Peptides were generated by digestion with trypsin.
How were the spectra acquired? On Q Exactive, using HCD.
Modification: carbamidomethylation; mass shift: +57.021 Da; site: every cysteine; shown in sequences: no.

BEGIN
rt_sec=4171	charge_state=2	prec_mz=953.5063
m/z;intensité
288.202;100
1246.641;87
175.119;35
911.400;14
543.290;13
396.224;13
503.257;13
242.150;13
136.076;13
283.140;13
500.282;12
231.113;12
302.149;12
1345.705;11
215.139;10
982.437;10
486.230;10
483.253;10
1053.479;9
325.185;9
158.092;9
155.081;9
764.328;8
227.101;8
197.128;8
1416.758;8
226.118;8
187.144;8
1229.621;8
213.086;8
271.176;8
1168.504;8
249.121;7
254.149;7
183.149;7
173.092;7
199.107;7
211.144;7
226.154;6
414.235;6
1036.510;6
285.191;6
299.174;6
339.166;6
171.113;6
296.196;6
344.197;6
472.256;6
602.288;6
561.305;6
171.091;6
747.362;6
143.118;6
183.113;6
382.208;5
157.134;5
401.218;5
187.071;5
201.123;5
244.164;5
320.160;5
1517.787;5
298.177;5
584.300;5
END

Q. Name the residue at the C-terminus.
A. Residue: arginine (R).

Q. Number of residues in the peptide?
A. 18 residues long.

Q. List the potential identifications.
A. AGLFTAVPLSTNAYPDLR
Match confidence: almost certain
Next best: none in contention

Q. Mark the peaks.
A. 136.076 imm(Y), 143.118 GL-CO internal, 155.081 TA-H2O internal, 158.092 y1-NH3, 171.113 GL internal, 173.092 TA internal, 175.119 y1, 183.113 LS-H2O internal, 183.149 PL-CO internal, 197.128 VP internal, 201.123 LS internal, 211.144 PL internal, 213.086 PD internal, 231.113 FT-H2O internal, 242.150 b3, 249.121 FT internal, 271.176 y2-NH3, 288.202 y2, 298.177 PLS internal, 302.149 FTA-H2O internal, 320.160 FTA internal, 472.256 b5-H2O, 483.253 y4-NH3, 500.282 y4, 543.290 b6-H2O, 561.305 b6, 584.300 PLSTNA internal, 1036.510 y9, 1229.621 y11-NH3, 1246.641 y11, 1345.705 y12, 1416.758 y13, 1517.787 y14

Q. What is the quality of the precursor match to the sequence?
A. The error is -0.8 ppm, given a calculated m/z of 953.5071.

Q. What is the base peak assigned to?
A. m/z 288.202 is due to y2, that is, the last 2 residues (LR), charge 1+.

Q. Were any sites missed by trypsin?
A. None were missed.